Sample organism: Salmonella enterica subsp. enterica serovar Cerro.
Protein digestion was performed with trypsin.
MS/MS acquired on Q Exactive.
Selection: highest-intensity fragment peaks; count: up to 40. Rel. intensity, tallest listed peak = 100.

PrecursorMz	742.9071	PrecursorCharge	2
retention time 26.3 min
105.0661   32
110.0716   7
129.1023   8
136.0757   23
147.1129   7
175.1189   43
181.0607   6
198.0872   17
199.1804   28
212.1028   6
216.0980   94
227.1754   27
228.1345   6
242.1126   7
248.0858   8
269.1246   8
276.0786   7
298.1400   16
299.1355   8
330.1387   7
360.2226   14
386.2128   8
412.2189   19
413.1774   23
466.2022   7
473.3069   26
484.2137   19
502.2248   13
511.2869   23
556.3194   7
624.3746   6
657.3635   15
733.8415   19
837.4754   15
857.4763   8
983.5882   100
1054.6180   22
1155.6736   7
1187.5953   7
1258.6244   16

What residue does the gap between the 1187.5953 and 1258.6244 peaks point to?
Observed difference: 71.0291. Matching residue: alanine (A). Residue mass: 71.0371.

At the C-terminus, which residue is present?
Arginine, written R.

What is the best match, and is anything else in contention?
ILANTDTVTGLPNR
Conf.: high, 99%

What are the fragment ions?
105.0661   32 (unknown)
110.0716   7 (unknown)
129.1023   8 (unknown)
136.0757   23 (unknown)
147.1129   7 (unknown)
175.1189   43 (y1)
181.0607   6 (unknown)
198.0872   17 (unknown)
199.1804   28 (a2)
212.1028   6 (unknown)
216.0980   94 (unknown)
227.1754   27 (b2)
228.1345   6 (unknown)
242.1126   7 (unknown)
248.0858   8 (unknown)
269.1246   8 (unknown)
276.0786   7 (unknown)
298.1400   16 (unknown)
299.1355   8 (unknown)
330.1387   7 (unknown)
360.2226   14 (unknown)
386.2128   8 (y3)
412.2189   19 (unknown)
413.1774   23 (unknown)
466.2022   7 (unknown)
473.3069   26 (unknown)
484.2137   19 (unknown)
502.2248   13 (unknown)
511.2869   23 (unknown)
556.3194   7 (y5)
624.3746   6 (unknown)
657.3635   15 (y6)
733.8415   19 (unknown)
837.4754   15 (unknown)
857.4763   8 (y8)
983.5882   100 (unknown)
1054.6180   22 (unknown)
1155.6736   7 (unknown)
1187.5953   7 (y11)
1258.6244   16 (y12)

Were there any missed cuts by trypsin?
No.